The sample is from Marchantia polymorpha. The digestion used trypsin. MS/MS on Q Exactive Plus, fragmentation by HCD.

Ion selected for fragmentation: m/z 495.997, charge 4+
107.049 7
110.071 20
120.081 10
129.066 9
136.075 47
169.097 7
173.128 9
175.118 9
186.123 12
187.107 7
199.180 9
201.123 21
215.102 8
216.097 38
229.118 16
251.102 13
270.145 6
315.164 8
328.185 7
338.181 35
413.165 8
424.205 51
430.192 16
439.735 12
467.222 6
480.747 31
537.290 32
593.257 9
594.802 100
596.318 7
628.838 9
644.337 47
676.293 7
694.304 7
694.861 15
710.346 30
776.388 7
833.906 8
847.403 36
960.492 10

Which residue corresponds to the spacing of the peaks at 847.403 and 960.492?
Observed 113.089, residue mass 113.084, matched to leucine or isoleucine (L/I).

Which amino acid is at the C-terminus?
Residue: arginine (R).

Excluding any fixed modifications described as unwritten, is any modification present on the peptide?
Nope.

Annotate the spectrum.
175.118 = y1 +R | 338.181 = y2 +Y | 467.222 = y3 +E | 710.346 = y5 +DK | 847.403 = y6 +H | 424.205 = y6^2 | 960.492 = y7 +L | 480.747 = y7^2 | 537.290 = y8^2 +L | 594.802 = y9^2 +D | 644.337 = y10^2 +V | 694.861 = y11^2 +T | 776.388 = y12^2 +Y | 833.906 = y13^2 +D | 216.097 = b2 +TN | 315.164 = b3 +V | 430.192 = b4 +D | 593.257 = b5 +Y | 694.304 = b6 +T | 413.165 = b4-NH3 | 676.293 = b6-H2O | 173.128 = internal-TV-CO | 187.107 = internal-VD-CO | 201.123 = internal-TV | 215.102 = internal-VD | 229.118 = internal-DL | 328.185 = internal-VDL | 110.071 = immonium H | 136.075 = immonium Y

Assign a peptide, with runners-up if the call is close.
1. TNVDYTVDLLHDKEYR, 99%

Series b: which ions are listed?
b2, b3, b4, b5 and b6.

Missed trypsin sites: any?
No cut occurred after K13, so the count is 1.